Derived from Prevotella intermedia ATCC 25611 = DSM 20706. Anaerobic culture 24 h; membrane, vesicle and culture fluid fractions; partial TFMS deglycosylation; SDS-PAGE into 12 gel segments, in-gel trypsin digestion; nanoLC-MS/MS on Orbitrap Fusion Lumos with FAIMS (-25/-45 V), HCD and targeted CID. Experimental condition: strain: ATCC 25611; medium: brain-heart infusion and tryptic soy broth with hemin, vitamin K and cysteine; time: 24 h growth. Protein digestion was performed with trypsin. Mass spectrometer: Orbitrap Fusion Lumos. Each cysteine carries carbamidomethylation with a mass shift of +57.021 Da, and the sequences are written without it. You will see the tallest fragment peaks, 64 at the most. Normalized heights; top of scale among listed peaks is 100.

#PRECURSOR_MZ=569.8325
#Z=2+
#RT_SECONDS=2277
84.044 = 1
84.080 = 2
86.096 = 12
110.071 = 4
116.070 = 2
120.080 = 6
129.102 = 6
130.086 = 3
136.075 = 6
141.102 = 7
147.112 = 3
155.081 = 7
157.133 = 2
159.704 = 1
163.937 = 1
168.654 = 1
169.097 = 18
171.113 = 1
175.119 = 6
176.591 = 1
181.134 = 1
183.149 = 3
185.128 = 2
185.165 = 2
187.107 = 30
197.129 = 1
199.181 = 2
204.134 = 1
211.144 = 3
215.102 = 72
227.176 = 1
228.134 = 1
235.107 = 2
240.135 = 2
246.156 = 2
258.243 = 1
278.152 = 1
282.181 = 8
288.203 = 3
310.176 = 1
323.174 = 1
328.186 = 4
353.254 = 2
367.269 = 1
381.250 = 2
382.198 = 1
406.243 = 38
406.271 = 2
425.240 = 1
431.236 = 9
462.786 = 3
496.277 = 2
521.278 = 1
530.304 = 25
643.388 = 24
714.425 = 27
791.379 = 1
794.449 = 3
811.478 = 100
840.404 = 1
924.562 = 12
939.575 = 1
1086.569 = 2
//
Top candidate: VDIHKGDVKK
Assignment confidence: 70%
Precursor neutral mass: 1137.650 Da
Fragment matches:
ion	m/z
y1	147.112
y7	811.478
y7^2	406.243
y8	924.562
y8^2	462.786
b2	215.102
b3	328.186
y1-H2O	129.102
y1-NH3	130.086
y7-NH3	794.449
b3-H2O	310.176
a2	187.107
Imm-K-NH3	84.080
Imm-L/I	86.096
Imm-H	110.071